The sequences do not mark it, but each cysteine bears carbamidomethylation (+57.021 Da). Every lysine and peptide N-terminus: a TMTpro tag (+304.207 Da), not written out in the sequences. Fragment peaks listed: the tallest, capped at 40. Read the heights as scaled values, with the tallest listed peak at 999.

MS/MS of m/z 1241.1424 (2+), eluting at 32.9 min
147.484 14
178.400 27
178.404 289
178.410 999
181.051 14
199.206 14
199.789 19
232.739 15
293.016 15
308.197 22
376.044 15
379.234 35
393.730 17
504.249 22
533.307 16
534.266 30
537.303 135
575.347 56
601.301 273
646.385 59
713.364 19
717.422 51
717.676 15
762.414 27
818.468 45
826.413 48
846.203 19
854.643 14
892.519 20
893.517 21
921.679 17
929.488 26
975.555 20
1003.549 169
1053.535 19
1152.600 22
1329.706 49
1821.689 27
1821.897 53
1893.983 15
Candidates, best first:
1. GAAAAATGQPGTAPAGTPGAPPLAGM(ox), probability 0.70
2. GAAAAATGQPGTAPAGTPGAPP(ox)LAGM, probability 0.20
3. none of these, probability 0.10
The site of the modification is ambiguous.
Protein's organism: Homo sapiens | Neutral mass: 2480.270 Da
Peak assignments under the best match: 504.249 y5; 601.301 y6; 826.413 y9; 575.347 b4; 646.385 b5; 717.422 b6; 818.468 b7; 1003.549 b9; 1329.706 b13; 537.303 y6-CH4SO; 762.414 y9-CH4SO; 975.555 a9; 308.197 int(PPL); 379.234 int(APPL); 533.307 int(PGAPPL)

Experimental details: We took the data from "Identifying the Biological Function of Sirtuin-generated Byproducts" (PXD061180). The sample material stems from Homo sapiens. Sample conditions: strain: HCT116; material: cell lysate; extract: soluble fraction after 48-58 °C heat gradient; multiplexed treatments: water control, O-acetyl-ADP-ribose, ADP-ribose, nicotinamide, NAD, AMP (1 mM each). The sample was digested using trypsin. Fragmentation: HCD; instrument: Orbitrap Fusion Lumos.